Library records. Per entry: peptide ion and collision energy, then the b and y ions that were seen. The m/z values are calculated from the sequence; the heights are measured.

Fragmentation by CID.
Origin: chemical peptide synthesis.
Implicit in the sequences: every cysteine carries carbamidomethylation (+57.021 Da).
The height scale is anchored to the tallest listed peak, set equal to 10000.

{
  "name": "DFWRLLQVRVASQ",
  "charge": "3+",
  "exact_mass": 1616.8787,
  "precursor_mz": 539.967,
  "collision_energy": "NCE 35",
  "mzs": [234.108, 263.103, 359.687, 394.225, 404.214, 416.229, 450.767, 480.259, 507.309, 529.793, 560.315, 585.359, 607.843, 657.378, 659.383, 678.399, 692.896, 718.367, 736.412, 787.442],
  "intensities": [1200, 200, 100, 200, 400, 600, 200, 800, 300, 300, 400, 300, 600, 500, 400, 1801, 10000, 200, 2400, 500],
  "ann": ["y(2)", "b(2)", "b(5)²⁺", "y(7)²⁺", "y(4)", "b(6)²⁺", "y(8)²⁺", "b(7)²⁺", "y(9)²⁺", "b(8)²⁺", "y(5)", "y(10)²⁺", "b(9)²⁺", "b(10)²⁺", "y(6)", "y(11)²⁺", "b(11)²⁺", "b(5)", "b(12)²⁺", "y(7)"]
}

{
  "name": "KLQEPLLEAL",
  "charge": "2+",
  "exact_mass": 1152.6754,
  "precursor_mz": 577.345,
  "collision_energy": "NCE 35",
  "mzs": [203.139, 242.186, 332.182, 370.245, 411.758, 445.266, 476.279, 499.287, 511.798, 655.403, 709.424, 784.445, 822.508, 912.504, 951.551, 1022.588],
  "intensities": [1000, 200, 700, 500, 100, 400, 1500, 1899, 10000, 1700, 700, 600, 2900, 300, 3999, 1600],
  "ann": ["y(2)", "b(2)", "y(3)", "b(3)", "b(7)²⁺", "y(4)", "b(8)²⁺", "b(4)", "b(9)²⁺", "y(6)", "b(6)", "y(7)", "b(7)", "y(8)", "b(8)", "b(9)"]
}

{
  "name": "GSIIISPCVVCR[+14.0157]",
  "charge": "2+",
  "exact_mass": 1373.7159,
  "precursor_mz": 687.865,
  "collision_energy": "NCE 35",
  "mzs": [258.145, 349.165, 371.229, 402.696, 446.212, 448.234, 484.313, 502.754, 547.302, 559.296, 571.345, 615.839, 659.354, 668.398, 707.333, 804.385, 828.428, 891.418, 927.497, 1004.502, 1026.565, 1117.586, 1186.596],
  "intensities": [400, 200, 1500, 200, 200, 300, 2500, 400, 200, 1400, 1899, 600, 10000, 700, 200, 4500, 300, 6499, 400, 2800, 200, 300, 300],
  "ann": ["b(3)", "y(2)", "b(4)", "y(6)²⁺", "y(7)²⁺", "y(3)", "b(5)", "y(8)²⁺", "y(4)", "y(9)²⁺", "b(6)", "y(10)²⁺", "y(11)²⁺", "b(7)", "y(5)", "y(6)", "b(8)", "y(7)", "b(9)", "y(8)", "b(10)", "y(9)", "b(11)"]
}

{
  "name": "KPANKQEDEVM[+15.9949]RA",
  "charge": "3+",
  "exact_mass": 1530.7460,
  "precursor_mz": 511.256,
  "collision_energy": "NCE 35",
  "mzs": [226.155, 246.156, 334.198, 393.191, 398.719, 411.235, 433.190, 456.233, 492.260, 497.219, 520.754, 539.330, 561.266, 570.288, 618.288, 621.302, 653.806, 667.389, 702.333, 736.329, 865.372, 993.431],
  "intensities": [100, 100, 100, 500, 400, 200, 200, 1500, 1100, 200, 200, 500, 300, 200, 300, 1300, 1200, 4299, 10000, 600, 300, 200],
  "ann": ["b(2)", "y(2)", "b(6)²⁺", "y(3)", "b(7)²⁺", "b(4)", "y(7)²⁺", "b(8)²⁺", "y(4)", "y(8)²⁺", "b(9)²⁺", "b(5)", "y(9)²⁺", "b(10)²⁺", "y(10)²⁺", "y(5)", "y(11)²⁺", "b(6)", "y(12)²⁺", "y(6)", "y(7)", "y(8)"]
}

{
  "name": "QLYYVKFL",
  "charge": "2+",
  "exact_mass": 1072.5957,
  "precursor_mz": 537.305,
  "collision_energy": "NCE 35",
  "mzs": [242.150, 279.170, 405.213, 407.265, 416.734, 471.758, 473.276, 506.334, 568.277, 667.345, 669.397, 795.440, 832.460, 942.508],
  "intensities": [300, 1200, 500, 10000, 700, 1200, 100, 1801, 100, 700, 1000, 700, 1500, 300],
  "ann": ["b(2)", "y(2)", "b(3)", "y(3)", "y(6)²⁺", "b(7)²⁺", "y(7)²⁺", "y(4)", "b(4)", "b(5)", "y(5)", "b(6)", "y(6)", "b(7)"]
}

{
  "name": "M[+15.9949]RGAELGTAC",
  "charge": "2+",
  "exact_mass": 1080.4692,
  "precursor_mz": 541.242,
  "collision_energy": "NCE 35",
  "mzs": [179.048, 250.086, 304.144, 351.133, 361.165, 366.179, 408.155, 416.703, 432.202, 452.221, 467.724, 521.239, 561.245, 650.281, 674.329, 721.319, 731.350, 778.340, 832.398, 903.435],
  "intensities": [4099, 2000, 200, 700, 100, 100, 3101, 700, 900, 1801, 500, 3501, 2800, 1400, 3601, 600, 1600, 200, 4299, 10000],
  "ann": ["y(1)", "y(2)", "b(2)", "y(3)", "b(3)", "b(7)²⁺", "y(4)", "b(8)²⁺", "b(4)", "b(9)²⁺", "y(9)²⁺", "y(5)", "b(5)", "y(6)", "b(6)", "y(7)", "b(7)", "y(8)", "b(8)", "b(9)"]
}

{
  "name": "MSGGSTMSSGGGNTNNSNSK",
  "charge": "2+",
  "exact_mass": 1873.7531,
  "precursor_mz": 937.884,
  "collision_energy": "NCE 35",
  "mzs": [276.101, 333.123, 348.188, 435.220, 521.202, 525.234, 549.263, 652.243, 663.306, 677.786, 739.275, 764.353, 771.826, 800.337, 826.307, 828.848, 872.364, 878.396, 883.328, 992.439, 997.371, 1049.461, 1111.414, 1136.493, 1212.462, 1223.525, 1326.505, 1354.565, 1440.548, 1455.613, 1542.645, 1641.623, 1656.688],
  "intensities": [100, 200, 400, 500, 300, 100, 1300, 700, 600, 300, 400, 2800, 600, 800, 600, 3501, 800, 1500, 900, 2500, 200, 5498, 1200, 6201, 300, 10000, 400, 3601, 700, 1200, 200, 800, 100],
  "ann": ["b(3)", "b(4)", "y(3)", "y(4)", "b(6)", "y(11)²⁺", "y(5)", "b(7)", "y(6)", "y(14)²⁺", "b(8)", "y(7)", "y(16)²⁺", "y(17)²⁺", "b(9)", "y(18)²⁺", "y(19)²⁺", "y(8)", "b(10)", "y(10)", "b(12)", "y(11)", "b(13)", "y(12)", "b(14)", "y(13)", "b(15)", "y(14)", "b(16)", "y(15)", "y(16)", "b(18)", "y(18)"]
}

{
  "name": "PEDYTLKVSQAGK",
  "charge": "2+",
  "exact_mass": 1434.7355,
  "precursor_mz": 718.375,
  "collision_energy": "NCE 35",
  "mzs": [204.134, 227.103, 275.171, 342.130, 359.216, 403.230, 415.758, 424.213, 466.282, 490.262, 505.193, 517.264, 547.814, 589.330, 605.327, 606.241, 616.812, 645.322, 669.849, 830.509, 847.420, 931.557, 946.488, 1033.520, 1094.620, 1161.579, 1209.647, 1232.616, 1289.637, 1338.690],
  "intensities": [200, 600, 1000, 4500, 200, 700, 300, 200, 400, 5098, 1500, 100, 2300, 7700, 10000, 2200, 600, 700, 4199, 4700, 2100, 5000, 2700, 800, 3301, 1100, 2500, 1600, 1200, 300],
  "ann": ["y(2)", "b(2)", "y(3)", "b(3)", "y(7)²⁺", "y(4)", "y(8)²⁺", "b(7)²⁺", "y(9)²⁺", "y(5)", "b(4)", "b(9)²⁺", "y(10)²⁺", "y(6)", "y(11)²⁺", "b(5)", "b(11)²⁺", "b(12)²⁺", "y(12)²⁺", "y(8)", "b(7)", "y(9)", "b(8)", "b(9)", "y(10)", "b(10)", "y(11)", "b(11)", "b(12)", "y(12)"]
}

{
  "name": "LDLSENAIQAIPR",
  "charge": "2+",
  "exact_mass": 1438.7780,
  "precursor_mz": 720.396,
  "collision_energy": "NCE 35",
  "mzs": [272.172, 342.202, 349.221, 384.740, 385.256, 429.234, 456.293, 558.277, 584.352, 606.341, 663.854, 672.320, 697.436, 743.357, 768.473, 856.441, 882.516, 984.500, 1011.558, 1055.537, 1098.590, 1168.621, 1211.674, 1265.674],
  "intensities": [9800, 200, 100, 100, 3301, 200, 3101, 500, 4399, 1200, 100, 400, 2600, 800, 1000, 1700, 2000, 1500, 900, 3000, 1400, 10000, 100, 200],
  "ann": ["y(2)", "b(3)", "y(6)²⁺", "y(7)²⁺", "y(3)", "b(4)", "y(4)", "b(5)", "y(5)", "y(11)²⁺", "y(12)²⁺", "b(6)", "y(6)", "b(7)", "y(7)", "b(8)", "y(8)", "b(9)", "y(9)", "b(10)", "y(10)", "b(11)", "y(11)", "b(12)"]
}

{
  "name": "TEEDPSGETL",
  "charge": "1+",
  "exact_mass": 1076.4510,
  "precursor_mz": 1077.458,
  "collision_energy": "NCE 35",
  "mzs": [475.167, 603.298, 659.252, 716.273, 718.325, 845.316, 847.368, 946.364],
  "intensities": [200, 5498, 500, 1100, 1500, 10000, 1000, 5400],
  "ann": ["b(4)", "y(6)", "b(6)", "b(7)", "y(7)", "b(8)", "y(8)", "b(9)"]
}

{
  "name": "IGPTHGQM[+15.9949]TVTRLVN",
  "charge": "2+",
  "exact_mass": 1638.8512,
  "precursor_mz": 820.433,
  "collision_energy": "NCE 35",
  "mzs": [501.314, 506.272, 563.294, 570.279, 602.362, 636.330, 648.330, 686.854, 691.352, 701.430, 704.872, 735.380, 754.406, 763.891, 802.478, 838.388, 949.514, 1038.504, 1077.572, 1134.594, 1139.551, 1271.652],
  "intensities": [441, 1177, 441, 441, 735, 1323, 1765, 147, 1765, 441, 5293, 3088, 10000, 1765, 2059, 294, 294, 588, 441, 2354, 294, 588],
  "ann": ["y(4)", "b(5)", "b(6)", "b(11)²⁺", "y(5)", "y(11)²⁺", "b(12)²⁺", "y(12)²⁺", "b(7)", "y(6)", "b(13)²⁺", "y(13)²⁺", "b(14)²⁺", "y(14)²⁺", "y(7)", "b(8)", "y(8)", "b(10)", "y(9)", "y(10)", "b(11)", "y(11)"]
}

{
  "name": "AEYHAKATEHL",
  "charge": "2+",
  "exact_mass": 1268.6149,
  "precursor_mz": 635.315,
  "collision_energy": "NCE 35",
  "mzs": [269.161, 385.214, 398.203, 453.743, 499.251, 501.209, 535.275, 570.288, 572.246, 599.796, 698.383, 700.341, 769.420, 771.378, 872.426, 906.479, 1001.469, 1069.542],
  "intensities": [800, 200, 200, 1801, 500, 1000, 6899, 10000, 1500, 500, 1300, 500, 2300, 400, 300, 700, 1200, 200],
  "ann": ["y(2)", "y(7)²⁺", "y(3)", "y(8)²⁺", "y(4)", "b(4)", "y(9)²⁺", "y(5)", "b(5)", "y(10)²⁺", "y(6)", "b(6)", "y(7)", "b(7)", "b(8)", "y(8)", "b(9)", "y(9)"]
}

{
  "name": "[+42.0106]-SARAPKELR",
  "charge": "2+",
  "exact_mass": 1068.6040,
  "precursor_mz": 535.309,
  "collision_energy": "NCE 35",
  "mzs": [175.119, 201.087, 214.616, 263.143, 273.174, 288.203, 321.700, 327.190, 357.188, 391.711, 417.246, 428.225, 435.269, 448.253, 470.788, 525.278, 642.393, 653.373, 713.430, 782.416, 869.532, 895.500, 940.569],
  "intensities": [2200, 600, 100, 200, 100, 10000, 400, 1400, 1700, 200, 200, 1300, 700, 500, 2100, 700, 1500, 2900, 2000, 9399, 100, 2000, 100],
  "ann": ["y(1)", "b(2)", "b(4)²⁺", "b(5)²⁺", "y(4)²⁺", "y(2)", "y(5)²⁺", "b(6)²⁺", "b(3)", "b(7)²⁺", "y(3)", "b(4)", "y(7)²⁺", "b(8)²⁺", "y(8)²⁺", "b(5)", "y(5)", "b(6)", "y(6)", "b(7)", "y(7)", "b(8)", "y(8)"]
}